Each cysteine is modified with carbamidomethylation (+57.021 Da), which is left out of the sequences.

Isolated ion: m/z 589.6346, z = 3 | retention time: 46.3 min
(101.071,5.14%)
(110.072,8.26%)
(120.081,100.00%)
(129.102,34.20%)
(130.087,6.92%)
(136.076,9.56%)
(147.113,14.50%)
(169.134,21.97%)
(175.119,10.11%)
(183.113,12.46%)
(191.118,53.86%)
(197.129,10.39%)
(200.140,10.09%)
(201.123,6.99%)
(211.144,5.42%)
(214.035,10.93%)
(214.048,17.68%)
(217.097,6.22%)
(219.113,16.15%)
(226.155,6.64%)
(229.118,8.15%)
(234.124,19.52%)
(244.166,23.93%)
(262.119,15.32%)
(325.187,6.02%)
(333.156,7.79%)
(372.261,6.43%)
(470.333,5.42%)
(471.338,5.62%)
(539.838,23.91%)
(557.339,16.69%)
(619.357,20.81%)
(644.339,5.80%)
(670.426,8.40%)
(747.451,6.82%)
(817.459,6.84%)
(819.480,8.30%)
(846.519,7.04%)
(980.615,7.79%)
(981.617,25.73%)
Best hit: AFNFGN(deam)GLQM(ox)LGQKPK
Assignment confidence: 90%
Mods: deamidation on N6 and oxidation on M10
Molecular formula: C79H123N21O23S
Precursor error: -0.1 ppm
Intensity explained: 58%
Bonds covered: 9 of 15
Source protein: Fatty acid CoA ligase Acsl3 (ACSL3, O95573)
Taxon: Homo sapiens
Marked peaks:
* 101.071 = imm. Q
* 120.081 = imm. F
* 129.102 = y1-H2O
* 130.087 = y1-NH3
* 147.113 = y1
* 191.118 = a2
* 219.113 = b2
* 226.155 = y2-H2O
* 234.124 = int(FN-CO)
* 244.166 = y2
* 262.119 = int(FN)
* 333.156 = b3
* 372.261 = y3
* 557.339 = y5
* 644.339 = y12++
* 670.426 = y6
* 817.459 = y7

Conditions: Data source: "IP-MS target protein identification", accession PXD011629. Sample details: material: SDS-PAGE gel band of immunoprecipitate; treatment: immunoprecipitation with monoclonal antibody; extract: antibody pull-down, in-gel digest. The proteins had been digested by trypsin. Peptides were fragmented with HCD.